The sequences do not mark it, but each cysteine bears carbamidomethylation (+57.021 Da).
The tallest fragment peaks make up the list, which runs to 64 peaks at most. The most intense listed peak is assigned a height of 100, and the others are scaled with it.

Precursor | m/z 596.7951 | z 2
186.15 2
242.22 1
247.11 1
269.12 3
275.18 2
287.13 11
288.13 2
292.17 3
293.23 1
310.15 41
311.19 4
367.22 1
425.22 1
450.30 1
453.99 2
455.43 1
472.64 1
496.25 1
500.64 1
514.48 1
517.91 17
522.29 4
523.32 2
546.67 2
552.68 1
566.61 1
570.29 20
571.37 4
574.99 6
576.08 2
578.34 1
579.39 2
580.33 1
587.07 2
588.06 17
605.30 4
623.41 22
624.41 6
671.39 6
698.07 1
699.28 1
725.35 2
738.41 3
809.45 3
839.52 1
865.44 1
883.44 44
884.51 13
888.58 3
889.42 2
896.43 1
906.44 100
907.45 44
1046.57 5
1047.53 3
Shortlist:
- TGKPADTPDYK | confident
Calculated monoisotopic mass: 1191.5772 Da
Share of listed intensity explained: 88%
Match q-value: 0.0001
Source protein: Uncharacterized protein (Tb08.26N11.330, Q581Z4)
Species: Trypanosoma brucei
Stretches of unproven order: T1-G2, P8-D9
Annotated peaks:
| m/z | ion |
|---|---|
| 269.12 | b3-H2O |
| 287.13 | b3 |
| 292.17 | y2-H2O |
| 310.15 | y2 |
| 517.91 | y9 2+ |
| 522.29 | y4 |
| 523.32 | y4 isotope |
| 570.29 | b6 |
| 571.37 | b6 isotope |
| 588.06 | precursor-H2O 2+ |
| 605.30 | y5-H2O |
| 623.41 | y5 |
| 624.41 | y5 isotope |
| 671.39 | b7 |
| 738.41 | y6 |
| 809.45 | y7 |
| 883.44 | b9 |
| 884.51 | b9 isotope |
| 888.58 | y8-H2O |
| 906.44 | y8 |
| 907.45 | y8 isotope |
| 1046.57 | b10 |
| 1047.53 | b10 isotope |

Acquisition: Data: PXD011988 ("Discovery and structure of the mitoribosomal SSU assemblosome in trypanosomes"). Origin (species): Trypanosoma brucei brucei TREU927. Sample conditions: strain: TREU927; material: affinity-purified mitoribosomal small subunit assembly intermediate. Proteins were proteolysed with trypsin. Measured on LTQ Orbitrap Elite. Fragment masses are of low resolution, good to about 0.5 m/z.